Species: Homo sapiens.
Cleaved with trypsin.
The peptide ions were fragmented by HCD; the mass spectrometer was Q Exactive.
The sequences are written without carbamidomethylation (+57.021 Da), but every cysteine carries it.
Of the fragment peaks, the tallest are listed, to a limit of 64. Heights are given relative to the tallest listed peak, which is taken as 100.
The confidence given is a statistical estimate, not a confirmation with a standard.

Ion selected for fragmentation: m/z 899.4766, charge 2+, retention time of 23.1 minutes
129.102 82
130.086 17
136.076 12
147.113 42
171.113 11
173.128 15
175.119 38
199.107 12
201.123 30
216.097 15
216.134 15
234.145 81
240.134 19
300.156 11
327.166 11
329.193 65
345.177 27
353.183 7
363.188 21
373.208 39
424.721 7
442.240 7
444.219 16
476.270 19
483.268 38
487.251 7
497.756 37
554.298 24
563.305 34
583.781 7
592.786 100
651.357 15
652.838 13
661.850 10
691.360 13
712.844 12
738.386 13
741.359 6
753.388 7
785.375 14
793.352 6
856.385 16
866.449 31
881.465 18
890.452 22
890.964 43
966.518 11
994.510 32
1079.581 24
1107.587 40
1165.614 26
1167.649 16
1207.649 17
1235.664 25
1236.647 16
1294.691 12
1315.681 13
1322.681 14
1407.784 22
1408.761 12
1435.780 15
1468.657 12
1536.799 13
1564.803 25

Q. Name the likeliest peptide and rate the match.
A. RPSAAPASQQLQSLESK (confident, 99%)

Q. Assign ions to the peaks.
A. y1 = 147.113; y2 = 234.145; y3 = 363.188; y4 = 476.270; y5 = 563.305; y6 = 691.360; y12 = 1315.681; b5 = 483.268; b7 = 651.357; b8 = 738.386; b9 = 866.449; b10 = 994.510; b10++ = 497.756; b11 = 1107.587; b11++ = 554.298; b12 = 1235.664; b13 = 1322.681; b13++ = 661.850; b14 = 1435.780; b15 = 1564.803; y1-H2O = 129.102; y1-NH3 = 130.086; y2-H2O = 216.134; y3-H2O = 345.177; b9-H2O++ = 424.721; b13-H2O++ = 652.838; a10 = 966.518; a12 = 1207.649; a13 = 1294.691; p-NH3++ = 890.964; internal-SL-CO = 173.128; internal-SL = 201.123; internal-SQ = 216.097; internal-AAP = 240.134; internal-PSAA = 327.166

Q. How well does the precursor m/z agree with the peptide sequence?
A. The deviation from the calculated m/z of 899.4763 is +0.3 ppm.

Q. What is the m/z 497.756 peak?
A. For m/z 497.756, the assignment is b10++: the first 10 residues (RPSAAPASQQ), charge 2+.